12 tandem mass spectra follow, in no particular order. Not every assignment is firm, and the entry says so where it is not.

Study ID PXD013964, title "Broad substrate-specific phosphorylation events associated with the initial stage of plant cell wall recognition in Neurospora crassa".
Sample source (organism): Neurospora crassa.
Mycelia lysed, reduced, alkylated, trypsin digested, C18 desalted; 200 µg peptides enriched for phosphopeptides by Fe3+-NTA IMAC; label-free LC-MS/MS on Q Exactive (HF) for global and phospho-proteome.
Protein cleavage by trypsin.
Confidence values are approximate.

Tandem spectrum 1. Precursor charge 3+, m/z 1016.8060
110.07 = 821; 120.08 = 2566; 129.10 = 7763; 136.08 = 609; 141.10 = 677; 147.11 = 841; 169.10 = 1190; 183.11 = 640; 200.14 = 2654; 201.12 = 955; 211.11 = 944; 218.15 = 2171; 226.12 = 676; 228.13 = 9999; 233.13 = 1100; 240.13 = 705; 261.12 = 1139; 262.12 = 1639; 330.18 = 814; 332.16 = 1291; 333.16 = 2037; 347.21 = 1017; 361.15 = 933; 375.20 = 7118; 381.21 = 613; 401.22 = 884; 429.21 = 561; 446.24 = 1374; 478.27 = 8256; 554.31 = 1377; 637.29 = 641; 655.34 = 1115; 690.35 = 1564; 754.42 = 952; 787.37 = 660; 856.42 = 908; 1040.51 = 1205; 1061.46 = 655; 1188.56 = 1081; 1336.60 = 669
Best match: none found
Neutral mass: 3047.396 Da

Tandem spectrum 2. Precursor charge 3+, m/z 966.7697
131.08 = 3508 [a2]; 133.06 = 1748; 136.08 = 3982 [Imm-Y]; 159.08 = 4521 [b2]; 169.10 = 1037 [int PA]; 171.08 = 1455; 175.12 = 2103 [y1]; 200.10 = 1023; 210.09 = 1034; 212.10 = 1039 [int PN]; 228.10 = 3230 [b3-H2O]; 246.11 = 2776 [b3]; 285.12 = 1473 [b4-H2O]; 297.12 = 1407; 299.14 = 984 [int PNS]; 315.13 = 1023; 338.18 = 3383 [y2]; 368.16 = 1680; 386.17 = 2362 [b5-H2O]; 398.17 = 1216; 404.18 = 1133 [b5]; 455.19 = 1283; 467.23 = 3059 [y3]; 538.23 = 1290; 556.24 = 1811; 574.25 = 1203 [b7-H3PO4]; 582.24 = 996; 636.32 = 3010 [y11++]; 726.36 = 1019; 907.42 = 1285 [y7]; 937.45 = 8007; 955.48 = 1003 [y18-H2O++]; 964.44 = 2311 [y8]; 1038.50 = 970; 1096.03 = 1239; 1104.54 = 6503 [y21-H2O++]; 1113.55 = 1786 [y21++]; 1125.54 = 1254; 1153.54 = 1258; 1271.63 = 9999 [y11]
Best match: SASGTST[Phospho]PNSGSSRPATPPLGPVEDEYR picked at isotope +1 (prob. 0.90)
Modifications: phosphorylation on T7; Intensity explained: 67%; Neutral mass: 2897.287 Da (M+1 peak); Order not fixed by the main ion series: S1-A2, G4-T5, S6-T7, P8-T17, P18-L20, P22-D25

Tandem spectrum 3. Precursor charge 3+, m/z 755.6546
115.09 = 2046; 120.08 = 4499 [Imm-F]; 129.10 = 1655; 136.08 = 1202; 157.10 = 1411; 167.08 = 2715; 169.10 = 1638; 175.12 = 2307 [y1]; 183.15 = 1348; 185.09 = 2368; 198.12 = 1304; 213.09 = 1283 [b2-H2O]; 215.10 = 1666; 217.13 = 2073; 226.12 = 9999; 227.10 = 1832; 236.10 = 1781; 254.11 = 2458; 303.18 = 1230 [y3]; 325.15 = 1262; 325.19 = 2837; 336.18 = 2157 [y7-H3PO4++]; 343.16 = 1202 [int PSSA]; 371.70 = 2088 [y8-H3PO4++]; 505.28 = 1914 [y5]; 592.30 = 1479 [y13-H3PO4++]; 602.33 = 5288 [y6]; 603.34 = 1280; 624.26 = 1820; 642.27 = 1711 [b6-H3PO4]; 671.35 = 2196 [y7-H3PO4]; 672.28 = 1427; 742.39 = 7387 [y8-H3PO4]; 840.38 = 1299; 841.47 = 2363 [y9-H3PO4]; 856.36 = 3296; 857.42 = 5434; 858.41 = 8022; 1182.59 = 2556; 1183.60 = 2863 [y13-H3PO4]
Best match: ETVDT[Phospho]NPFPSSAVAS[Phospho]PTTAGR (prob. 0.50); alternatively ET[Phospho]VDTNPFPSSAVAS[Phospho]PTTAGR (prob. 0.40)
Source protein: GYF domain-containing protein (NCU09657, Q7S266); Organism: Neurospora crassa; Neutral mass: 2263.942 Da

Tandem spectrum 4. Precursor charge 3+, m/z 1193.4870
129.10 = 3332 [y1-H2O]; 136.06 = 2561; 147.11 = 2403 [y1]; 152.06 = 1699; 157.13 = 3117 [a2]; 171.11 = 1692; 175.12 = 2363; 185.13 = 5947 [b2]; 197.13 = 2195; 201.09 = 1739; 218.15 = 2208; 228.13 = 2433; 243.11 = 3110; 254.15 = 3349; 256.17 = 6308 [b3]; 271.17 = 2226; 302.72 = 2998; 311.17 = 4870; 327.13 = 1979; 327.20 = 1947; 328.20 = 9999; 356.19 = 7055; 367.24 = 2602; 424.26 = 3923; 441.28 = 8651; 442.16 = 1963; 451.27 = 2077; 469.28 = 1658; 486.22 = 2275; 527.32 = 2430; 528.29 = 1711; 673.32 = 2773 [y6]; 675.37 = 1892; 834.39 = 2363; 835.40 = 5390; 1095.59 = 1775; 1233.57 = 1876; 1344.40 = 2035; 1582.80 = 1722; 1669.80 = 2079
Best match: ALALAEAES[Phospho]QPVTESEAAHDEHEDS[Phospho]GAPNDAEK (prob. 0.20); alternatively ALALAEAESQPVTES[Phospho]EAAHDEHEDS[Phospho]GAPNDAEK (prob. 0.20); alternatively ALALAEAESQPVT[Phospho]ESEAAHDEHEDS[Phospho]GAPNDAEK (prob. 0.10)
Neutral mass: 3577.439 Da

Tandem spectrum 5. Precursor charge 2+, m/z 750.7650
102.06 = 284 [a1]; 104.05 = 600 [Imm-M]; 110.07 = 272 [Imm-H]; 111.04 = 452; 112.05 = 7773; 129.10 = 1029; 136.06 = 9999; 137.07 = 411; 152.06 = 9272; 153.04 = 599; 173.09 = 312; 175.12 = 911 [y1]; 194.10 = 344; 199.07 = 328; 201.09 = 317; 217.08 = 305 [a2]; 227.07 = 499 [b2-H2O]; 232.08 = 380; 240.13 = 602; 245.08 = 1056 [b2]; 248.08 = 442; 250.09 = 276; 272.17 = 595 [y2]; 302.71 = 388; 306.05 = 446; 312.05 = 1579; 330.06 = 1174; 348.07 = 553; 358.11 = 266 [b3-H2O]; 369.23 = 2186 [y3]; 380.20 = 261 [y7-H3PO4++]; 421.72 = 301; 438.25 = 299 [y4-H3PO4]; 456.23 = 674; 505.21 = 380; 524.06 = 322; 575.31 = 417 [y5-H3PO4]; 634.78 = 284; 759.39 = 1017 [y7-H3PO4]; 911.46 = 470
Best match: EDMS[Phospho]TPSHS[Phospho]PPR (prob. 0.55); alternatively EDMST[Phospho]PSHS[Phospho]PPR (prob. 0.45)
Source protein: M protein, serotype 2.1 (NCU08962, Q7S7F2); Organism: Neurospora crassa; Neutral mass: 1499.515 Da

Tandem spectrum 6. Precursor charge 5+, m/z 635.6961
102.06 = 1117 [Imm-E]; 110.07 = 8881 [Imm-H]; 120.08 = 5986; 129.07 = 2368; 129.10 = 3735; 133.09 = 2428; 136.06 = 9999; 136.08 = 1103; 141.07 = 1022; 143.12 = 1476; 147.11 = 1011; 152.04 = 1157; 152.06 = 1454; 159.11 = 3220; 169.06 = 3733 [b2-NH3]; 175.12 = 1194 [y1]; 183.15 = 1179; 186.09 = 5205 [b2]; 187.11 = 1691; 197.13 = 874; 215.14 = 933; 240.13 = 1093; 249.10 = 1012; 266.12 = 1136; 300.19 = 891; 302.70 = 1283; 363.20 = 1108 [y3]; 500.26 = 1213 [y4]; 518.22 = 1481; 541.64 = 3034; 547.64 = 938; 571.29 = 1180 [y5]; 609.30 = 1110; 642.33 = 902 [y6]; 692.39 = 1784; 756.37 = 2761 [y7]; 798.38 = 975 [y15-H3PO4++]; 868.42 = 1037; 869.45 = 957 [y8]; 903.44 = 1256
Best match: GQLEEQHQPIALHSQSS[Phospho]MHSLNAAHTSR (prob. 0.25); alternatively GQLEEQHQPIALHS[Phospho]QSSMHSLNAAHTSR (prob. 0.25); alternatively GQLEEQHQPIALHSQS[Phospho]SMHSLNAAHTSR (prob. 0.20); alternatively GQLEEQHQPIALHSQSSMHS[Phospho]LNAAHTSR (prob. 0.20)
Source protein: R3H domain-containing protein (NCU05343, V5IP92); Organism: Neurospora crassa; Neutral mass: 3173.444 Da

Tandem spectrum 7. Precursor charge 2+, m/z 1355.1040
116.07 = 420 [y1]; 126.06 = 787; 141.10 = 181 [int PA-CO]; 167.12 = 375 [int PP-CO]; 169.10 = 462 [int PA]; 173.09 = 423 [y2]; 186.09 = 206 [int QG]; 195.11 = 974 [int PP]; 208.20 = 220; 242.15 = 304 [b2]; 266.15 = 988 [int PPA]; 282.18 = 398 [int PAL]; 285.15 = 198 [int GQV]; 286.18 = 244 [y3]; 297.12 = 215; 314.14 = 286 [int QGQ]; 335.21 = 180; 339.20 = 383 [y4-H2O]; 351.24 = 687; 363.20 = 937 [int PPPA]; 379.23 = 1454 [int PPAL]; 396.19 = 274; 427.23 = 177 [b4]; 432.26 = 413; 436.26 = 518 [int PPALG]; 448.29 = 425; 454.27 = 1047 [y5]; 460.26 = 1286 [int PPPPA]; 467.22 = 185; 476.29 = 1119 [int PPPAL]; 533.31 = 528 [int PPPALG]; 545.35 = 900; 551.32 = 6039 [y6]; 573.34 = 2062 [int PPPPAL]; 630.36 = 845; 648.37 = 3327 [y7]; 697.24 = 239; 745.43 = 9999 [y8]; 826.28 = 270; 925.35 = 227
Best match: IQGQVAEES[Phospho]PEDSGNDEVPPPPALGP (prob. 0.55); alternatively IQGQVAEESPEDS[Phospho]GNDEVPPPPALGP (prob. 0.35)
Source protein: Phosphatidylserine decarboxylase proenzyme 2 (PSD2, Q1K8E2); Organism: Neurospora crassa; Neutral mass: 2708.193 Da

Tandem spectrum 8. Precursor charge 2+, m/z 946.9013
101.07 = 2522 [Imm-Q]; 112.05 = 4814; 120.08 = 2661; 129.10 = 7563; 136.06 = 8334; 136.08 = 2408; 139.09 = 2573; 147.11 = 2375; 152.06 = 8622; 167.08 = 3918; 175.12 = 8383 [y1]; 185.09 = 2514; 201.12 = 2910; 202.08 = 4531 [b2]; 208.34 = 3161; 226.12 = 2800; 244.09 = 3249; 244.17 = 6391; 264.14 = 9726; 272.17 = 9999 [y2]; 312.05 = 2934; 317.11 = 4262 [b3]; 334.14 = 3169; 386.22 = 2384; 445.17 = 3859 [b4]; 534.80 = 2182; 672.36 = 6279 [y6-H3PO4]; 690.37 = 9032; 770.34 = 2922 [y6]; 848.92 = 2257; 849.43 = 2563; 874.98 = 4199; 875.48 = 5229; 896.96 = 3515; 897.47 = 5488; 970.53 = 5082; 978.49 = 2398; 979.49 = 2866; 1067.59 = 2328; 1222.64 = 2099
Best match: SNDQLLSPTS[Phospho]PPHS[Phospho]PR (prob. 0.45); alternatively SNDQLLS[Phospho]PTSPPHS[Phospho]PR (prob. 0.35); alternatively SNDQLLSPT[Phospho]SPPHS[Phospho]PR (prob. 0.05)
Source protein: Uncharacterized protein (NCU09370, V5IQW5); Organism: Neurospora crassa; Neutral mass: 1891.788 Da

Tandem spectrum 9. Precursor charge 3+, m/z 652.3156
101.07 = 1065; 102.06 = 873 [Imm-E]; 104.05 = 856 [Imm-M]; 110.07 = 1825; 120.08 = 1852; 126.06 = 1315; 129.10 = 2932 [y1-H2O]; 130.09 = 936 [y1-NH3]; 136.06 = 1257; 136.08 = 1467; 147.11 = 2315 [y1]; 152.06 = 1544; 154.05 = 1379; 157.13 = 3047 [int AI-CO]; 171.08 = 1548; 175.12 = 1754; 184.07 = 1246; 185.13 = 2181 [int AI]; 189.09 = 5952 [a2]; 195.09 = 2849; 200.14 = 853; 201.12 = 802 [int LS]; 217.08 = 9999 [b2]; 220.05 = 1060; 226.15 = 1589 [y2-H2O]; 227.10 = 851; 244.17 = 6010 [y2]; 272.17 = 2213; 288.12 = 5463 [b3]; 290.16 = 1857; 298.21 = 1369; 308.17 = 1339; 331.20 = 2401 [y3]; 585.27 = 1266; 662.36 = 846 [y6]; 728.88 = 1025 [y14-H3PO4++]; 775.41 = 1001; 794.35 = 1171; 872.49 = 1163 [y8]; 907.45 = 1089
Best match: SEAIASSRNS[Phospho]PLSMLSPK (prob. 0.80); alternatively SEAIAS[Phospho]SRNSPLSMLSPK (prob. 0.05)
Source protein: SURF6-domain-containing protein (NCU06090, Q7S482); Organism: Neurospora crassa; Neutral mass: 1953.925 Da

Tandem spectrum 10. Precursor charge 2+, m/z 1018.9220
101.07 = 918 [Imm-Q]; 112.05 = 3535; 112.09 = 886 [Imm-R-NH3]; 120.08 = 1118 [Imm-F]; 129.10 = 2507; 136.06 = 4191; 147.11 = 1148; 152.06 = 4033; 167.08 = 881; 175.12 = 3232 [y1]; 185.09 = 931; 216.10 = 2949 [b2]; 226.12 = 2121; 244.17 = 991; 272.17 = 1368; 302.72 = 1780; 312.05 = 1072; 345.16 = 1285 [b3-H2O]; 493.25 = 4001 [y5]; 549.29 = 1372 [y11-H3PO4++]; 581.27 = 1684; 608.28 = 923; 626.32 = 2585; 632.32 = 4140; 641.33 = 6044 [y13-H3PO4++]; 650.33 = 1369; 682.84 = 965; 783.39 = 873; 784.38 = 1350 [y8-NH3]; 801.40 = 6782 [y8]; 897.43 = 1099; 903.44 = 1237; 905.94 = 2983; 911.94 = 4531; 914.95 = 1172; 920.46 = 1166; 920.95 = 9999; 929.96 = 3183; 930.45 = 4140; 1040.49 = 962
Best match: SQFNT[Phospho]PSS[Phospho]ARPPNGGFGR (prob. 0.30); alternatively S[Phospho]QFNTPSS[Phospho]ARPPNGGFGR (prob. 0.25); alternatively S[Phospho]QFNT[Phospho]PSSARPPNGGFGR (prob. 0.15); alternatively SQFNT[Phospho]PS[Phospho]SARPPNGGFGR (prob. 0.10)
Neutral mass: 2035.829 Da

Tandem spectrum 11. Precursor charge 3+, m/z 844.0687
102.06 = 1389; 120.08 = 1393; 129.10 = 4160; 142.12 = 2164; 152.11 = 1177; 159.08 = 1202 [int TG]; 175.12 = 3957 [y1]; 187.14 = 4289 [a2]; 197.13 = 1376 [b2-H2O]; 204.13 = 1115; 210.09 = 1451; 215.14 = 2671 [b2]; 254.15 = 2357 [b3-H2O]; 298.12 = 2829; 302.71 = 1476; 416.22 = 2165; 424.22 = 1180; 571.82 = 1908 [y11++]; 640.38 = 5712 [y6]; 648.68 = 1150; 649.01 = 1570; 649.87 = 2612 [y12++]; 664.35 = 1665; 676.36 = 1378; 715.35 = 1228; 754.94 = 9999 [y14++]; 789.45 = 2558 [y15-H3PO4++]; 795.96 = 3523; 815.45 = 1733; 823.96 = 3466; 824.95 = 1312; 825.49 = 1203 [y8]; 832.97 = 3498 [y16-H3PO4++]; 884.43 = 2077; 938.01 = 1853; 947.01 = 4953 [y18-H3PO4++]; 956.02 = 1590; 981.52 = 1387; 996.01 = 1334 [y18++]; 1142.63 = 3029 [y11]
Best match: LTGTS[Phospho]PMSS[Phospho]PIRPGYGKPSPLAR (prob. 0.80); alternatively LTGT[Phospho]SPMSS[Phospho]PIRPGYGKPSPLAR (prob. 0.05)
Source protein: Glucan synthesis regulatory protein (cot-2, P38678); Organism: Neurospora crassa; Neutral mass: 2529.184 Da

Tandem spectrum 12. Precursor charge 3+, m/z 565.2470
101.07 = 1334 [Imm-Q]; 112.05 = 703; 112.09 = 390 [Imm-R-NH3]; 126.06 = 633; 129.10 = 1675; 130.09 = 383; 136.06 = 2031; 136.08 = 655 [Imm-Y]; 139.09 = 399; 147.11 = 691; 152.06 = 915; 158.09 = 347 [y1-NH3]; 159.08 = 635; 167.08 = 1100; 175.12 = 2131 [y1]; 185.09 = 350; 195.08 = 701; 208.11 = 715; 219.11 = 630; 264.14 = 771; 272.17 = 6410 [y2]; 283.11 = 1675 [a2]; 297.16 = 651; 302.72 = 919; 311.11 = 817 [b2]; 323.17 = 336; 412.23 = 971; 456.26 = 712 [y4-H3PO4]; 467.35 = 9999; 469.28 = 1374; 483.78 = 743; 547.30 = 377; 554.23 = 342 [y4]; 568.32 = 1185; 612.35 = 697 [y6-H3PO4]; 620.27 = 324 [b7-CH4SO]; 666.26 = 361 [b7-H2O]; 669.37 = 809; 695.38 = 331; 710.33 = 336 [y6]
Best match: M[Oxidation]YGTGTGAQTGVTT[Phospho]PR (prob. 0.75); alternatively M[Oxidation]YGTGTGAQTGVT[Phospho]TPR (prob. 0.10)
Source protein: Fatty acid synthase subunit beta (cel-2, V5IMJ4); Organism: Neurospora crassa; Neutral mass: 1692.719 Da